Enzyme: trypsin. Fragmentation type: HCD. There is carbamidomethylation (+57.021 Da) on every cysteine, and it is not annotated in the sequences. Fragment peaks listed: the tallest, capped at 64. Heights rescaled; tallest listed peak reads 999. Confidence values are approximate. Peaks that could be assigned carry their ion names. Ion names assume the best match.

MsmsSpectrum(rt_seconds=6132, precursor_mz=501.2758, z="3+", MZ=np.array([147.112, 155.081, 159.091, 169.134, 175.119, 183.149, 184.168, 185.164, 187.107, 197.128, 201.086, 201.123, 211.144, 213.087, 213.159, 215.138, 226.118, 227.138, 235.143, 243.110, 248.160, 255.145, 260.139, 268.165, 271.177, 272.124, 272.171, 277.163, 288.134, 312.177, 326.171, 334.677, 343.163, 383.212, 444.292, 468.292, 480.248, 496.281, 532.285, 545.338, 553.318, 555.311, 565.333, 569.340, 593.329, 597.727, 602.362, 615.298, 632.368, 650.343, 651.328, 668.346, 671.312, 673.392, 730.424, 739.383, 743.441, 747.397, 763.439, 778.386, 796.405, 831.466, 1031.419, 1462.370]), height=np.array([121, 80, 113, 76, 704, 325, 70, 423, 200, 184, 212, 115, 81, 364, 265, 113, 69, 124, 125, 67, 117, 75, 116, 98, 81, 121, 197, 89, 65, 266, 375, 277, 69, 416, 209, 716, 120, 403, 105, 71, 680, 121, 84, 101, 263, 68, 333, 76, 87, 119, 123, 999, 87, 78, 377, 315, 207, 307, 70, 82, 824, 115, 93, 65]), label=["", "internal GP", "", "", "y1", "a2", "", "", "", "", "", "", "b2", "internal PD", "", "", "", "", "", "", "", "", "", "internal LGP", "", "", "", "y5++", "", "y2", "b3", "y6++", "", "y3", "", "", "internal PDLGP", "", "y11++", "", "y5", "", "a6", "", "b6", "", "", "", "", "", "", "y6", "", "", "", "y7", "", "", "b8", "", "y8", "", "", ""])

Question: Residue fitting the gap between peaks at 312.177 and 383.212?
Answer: A gap of 71.035 fits alanine (A), residue mass 71.037.

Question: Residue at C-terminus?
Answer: Arginine (R).

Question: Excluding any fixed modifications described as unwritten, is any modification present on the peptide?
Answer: Yes, modified as follows: deamidation on N10.

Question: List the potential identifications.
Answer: LPDLGPIGAN[Deamidated]GLAHR (prob. 98%)

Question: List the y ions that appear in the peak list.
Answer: y1, y2, y3, y5, y6, y7, y8 and y11.

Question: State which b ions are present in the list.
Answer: b2, b3, b6 and b8.

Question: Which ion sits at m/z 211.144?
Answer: The signal at m/z 211.144 is annotated b2: the first 2 residues (LP), charge 1+.

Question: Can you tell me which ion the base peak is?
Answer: Peak m/z 668.346 -> y6: the last 6 residues (NGLAHR), charge 1+.